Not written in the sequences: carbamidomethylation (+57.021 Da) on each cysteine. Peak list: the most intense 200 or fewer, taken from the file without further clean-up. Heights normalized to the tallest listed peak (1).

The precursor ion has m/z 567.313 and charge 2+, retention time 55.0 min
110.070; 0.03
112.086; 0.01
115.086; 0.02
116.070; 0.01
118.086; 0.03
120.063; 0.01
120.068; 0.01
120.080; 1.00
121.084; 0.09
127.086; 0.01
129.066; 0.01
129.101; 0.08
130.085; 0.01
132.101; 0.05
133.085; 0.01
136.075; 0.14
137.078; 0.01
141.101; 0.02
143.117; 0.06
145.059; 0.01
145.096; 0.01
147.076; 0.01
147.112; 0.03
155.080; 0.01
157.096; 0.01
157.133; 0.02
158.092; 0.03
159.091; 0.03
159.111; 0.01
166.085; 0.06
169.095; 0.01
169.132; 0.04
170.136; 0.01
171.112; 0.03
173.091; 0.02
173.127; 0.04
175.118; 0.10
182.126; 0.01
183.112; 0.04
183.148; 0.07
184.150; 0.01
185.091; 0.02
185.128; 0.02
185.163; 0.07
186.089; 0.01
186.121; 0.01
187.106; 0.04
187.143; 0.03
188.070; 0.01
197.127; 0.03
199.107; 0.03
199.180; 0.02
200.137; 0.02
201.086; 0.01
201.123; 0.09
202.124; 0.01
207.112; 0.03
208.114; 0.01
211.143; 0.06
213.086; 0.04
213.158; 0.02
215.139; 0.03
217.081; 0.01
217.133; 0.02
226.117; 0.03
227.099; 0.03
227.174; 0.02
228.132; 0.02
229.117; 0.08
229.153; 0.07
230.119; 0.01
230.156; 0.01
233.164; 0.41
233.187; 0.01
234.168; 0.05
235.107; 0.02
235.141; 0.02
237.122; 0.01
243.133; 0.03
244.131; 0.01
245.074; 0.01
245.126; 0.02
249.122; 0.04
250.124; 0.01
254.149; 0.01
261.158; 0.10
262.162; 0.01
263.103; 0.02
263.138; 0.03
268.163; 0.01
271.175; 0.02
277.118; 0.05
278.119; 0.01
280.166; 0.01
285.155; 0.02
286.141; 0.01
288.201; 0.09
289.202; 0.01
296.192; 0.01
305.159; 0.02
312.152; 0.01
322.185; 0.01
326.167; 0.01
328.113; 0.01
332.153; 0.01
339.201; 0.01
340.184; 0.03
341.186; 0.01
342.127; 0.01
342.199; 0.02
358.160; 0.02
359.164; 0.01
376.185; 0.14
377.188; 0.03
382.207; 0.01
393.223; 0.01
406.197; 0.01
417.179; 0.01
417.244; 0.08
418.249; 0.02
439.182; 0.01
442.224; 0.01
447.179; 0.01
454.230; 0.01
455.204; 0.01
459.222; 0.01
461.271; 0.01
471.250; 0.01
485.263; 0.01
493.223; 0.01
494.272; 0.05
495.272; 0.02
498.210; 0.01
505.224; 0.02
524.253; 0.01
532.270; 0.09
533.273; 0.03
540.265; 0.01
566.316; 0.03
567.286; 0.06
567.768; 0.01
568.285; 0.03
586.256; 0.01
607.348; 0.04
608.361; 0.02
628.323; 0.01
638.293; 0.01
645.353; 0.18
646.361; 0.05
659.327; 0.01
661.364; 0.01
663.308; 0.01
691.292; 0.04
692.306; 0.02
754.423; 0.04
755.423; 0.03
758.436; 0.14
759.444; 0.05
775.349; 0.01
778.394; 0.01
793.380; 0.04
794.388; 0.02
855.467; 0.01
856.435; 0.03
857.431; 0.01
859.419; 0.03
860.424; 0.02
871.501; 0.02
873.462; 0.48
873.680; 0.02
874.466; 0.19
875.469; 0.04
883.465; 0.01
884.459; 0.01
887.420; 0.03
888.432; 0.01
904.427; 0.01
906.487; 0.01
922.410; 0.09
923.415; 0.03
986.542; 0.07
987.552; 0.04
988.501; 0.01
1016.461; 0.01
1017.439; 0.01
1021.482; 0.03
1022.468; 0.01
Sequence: FLDILDELR (prob. 99%)
Elemental formula: C52H84N12O16; Monoisotopic mass: 1132.6128 Da; Intensity explained: 56%; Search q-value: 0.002; Observed mass: 1132.611 Da; Order not shown by the fragments: none
Annotated peaks: immonium R-NH3 = 112.09, immonium F = 120.08, immonium F isotope = 121.08, y1-NH3 = 158.09, y1 = 175.12, IL-CO internal = 199.18, LD-CO internal = 201.12, LD-CO internal isotope = 202.12, EL-CO internal = 215.14, DE-CO internal = 217.08, IL internal = 227.17, LD internal = 229.12, LD internal isotope = 230.12, a2 = 233.16, a2 isotope = 234.17, EL internal = 243.13, DE internal = 245.07, b2 = 261.16, b2 isotope = 262.16, y2-NH3 = 271.18, y2 = 288.20, y2 isotope = 289.20, LDI internal = 342.20, LDE internal = 358.16, LDE internal isotope = 359.16, b3 = 376.19, b3 isotope = 377.19, y3 = 417.24, y3 isotope = 418.25, y8-NH3 2+ = 485.26, y4 = 532.27, y4 isotope = 533.27, y5-NH3 = 628.32, y5 = 645.35, y5 isotope = 646.36, y6 = 758.44, y6 isotope = 759.44, y7-NH3 = 856.44, y7-NH3 isotope = 857.43, y7 = 873.46, y7 isotope = 874.47, y7 2nd isotope = 875.47, y8 = 986.54, y8 isotope = 987.55

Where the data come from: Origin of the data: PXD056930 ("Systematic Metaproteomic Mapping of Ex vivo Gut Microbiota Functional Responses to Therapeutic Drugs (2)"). The study tests how 312 therapeutic compounds affect the metaproteomes of six ex vivo cultured human gut microbiota, looking at functional redundancy and antimicrobial resistance proteins. This deposit holds two label-free runs from the drug-screen plates. The sample: organism: human gut metagenome; material: feces (ex vivo cultured gut microbiota). The protease used was trypsin. Setup: Orbitrap Exploris 480, HCD.